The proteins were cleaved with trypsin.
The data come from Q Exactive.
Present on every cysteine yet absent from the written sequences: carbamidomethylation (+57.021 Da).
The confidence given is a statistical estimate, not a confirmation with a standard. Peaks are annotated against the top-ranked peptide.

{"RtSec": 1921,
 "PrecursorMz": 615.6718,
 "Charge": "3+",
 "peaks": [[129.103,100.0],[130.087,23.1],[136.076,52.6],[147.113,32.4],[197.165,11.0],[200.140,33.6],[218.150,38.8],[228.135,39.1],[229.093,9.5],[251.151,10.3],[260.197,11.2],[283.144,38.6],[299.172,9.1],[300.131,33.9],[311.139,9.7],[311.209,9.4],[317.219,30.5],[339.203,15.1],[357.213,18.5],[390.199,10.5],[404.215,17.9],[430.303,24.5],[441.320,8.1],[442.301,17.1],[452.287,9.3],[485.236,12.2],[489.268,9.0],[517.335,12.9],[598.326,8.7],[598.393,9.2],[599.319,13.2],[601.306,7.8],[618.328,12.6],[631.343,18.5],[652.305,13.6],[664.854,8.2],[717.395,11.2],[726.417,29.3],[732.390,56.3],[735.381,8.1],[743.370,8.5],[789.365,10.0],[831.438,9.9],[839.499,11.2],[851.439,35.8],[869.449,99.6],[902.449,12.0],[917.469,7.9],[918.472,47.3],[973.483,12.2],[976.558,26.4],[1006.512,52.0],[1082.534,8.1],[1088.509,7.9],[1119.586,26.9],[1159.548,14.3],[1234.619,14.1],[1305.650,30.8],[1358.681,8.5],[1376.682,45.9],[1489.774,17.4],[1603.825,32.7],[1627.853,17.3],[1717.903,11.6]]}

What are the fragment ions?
[(147.11, "y1 +K"), (218.15, "y2 +A"), (404.22, "y4 +GE"), (631.34, "y6 +NI"), (732.39, "y7 +T"), (869.45, "y8 +H"), (1006.51, "y9 +H"), (1119.59, "y10 +I"), (1234.62, "y11 +D"), (1305.65, "y12 +A"), (1376.68, "y13 +A"), (1489.77, "y14 +I"), (1603.83, "y15 +N"), (726.42, "b7"), (839.50, "b8 +I"), (976.56, "b9 +H"), (664.85, "b12^2+ +HTN"), (1627.85, "b15 +IGE"), (129.10, "y1-18"), (130.09, "y1-17"), (200.14, "y2-18"), (851.44, "y8-18"), (1358.68, "y13-18"), (339.20, "b3-17"), (452.29, "b4-17"), (599.32, "b11-17^2+"), (228.14, "int LN"), (251.15, "int IH"), (299.17, "int NIA")]

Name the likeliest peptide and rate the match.
KLNIAADIHHTNIGEAK (very strong)

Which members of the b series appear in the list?
b7, b8, b9, b12 and b15.